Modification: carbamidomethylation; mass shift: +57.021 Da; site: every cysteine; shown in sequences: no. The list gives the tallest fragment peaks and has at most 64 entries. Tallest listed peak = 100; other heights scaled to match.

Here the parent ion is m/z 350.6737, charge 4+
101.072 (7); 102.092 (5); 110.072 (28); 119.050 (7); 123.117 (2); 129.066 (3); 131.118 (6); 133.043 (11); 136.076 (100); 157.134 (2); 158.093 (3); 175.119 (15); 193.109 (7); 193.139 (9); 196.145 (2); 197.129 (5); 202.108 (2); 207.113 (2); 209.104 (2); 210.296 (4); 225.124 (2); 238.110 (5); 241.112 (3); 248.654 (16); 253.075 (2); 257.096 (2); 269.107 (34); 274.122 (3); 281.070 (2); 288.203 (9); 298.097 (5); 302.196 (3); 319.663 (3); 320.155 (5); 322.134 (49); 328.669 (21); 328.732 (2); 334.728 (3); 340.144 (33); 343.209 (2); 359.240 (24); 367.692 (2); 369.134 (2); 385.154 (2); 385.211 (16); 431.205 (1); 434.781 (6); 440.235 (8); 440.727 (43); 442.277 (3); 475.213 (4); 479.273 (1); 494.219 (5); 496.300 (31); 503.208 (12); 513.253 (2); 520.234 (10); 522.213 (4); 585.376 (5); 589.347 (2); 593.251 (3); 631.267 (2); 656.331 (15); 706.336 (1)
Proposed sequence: HMAYQLCHALR (prob. 0.99)
Modified residues: only the fixed ones
Formula: C60H94N20O15S2
Calculated monoisotopic mass: 1398.6649 Da
Error: +0.6 ppm
Bond coverage: 9 of 10
Protein's organism: Homo sapiens
Fragment matches: 101.072 = immonium Q, 110.072 = immonium H, 133.043 = immonium C(cam), 136.076 = immonium Y, 158.093 = y1-NH3, 175.119 = y1, 209.104 = int. HA, 241.112 = a2, 248.654 = y4²⁺, 269.107 = b2, 274.122 = int. LC, 288.203 = y2, 298.097 = int. CH, 320.155 = y5-NH3²⁺, 322.134 = b3-H2O, 328.669 = y5²⁺, 340.144 = b3, 359.240 = y3, 369.134 = int. CHA, 385.211 = y6²⁺, 440.727 = y7-NH3²⁺, 475.213 = a4, 479.273 = y4-NH3, 496.300 = y4, 503.208 = b4, 631.267 = b5, 656.331 = y5

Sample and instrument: The analysed material came from Homo sapiens. Conditions of this sample: strain: U2OS; material: cells; method: Q Exactive HF; fraction: F6. The digest was prepared with trypsin. Precursors were fragmented using HCD.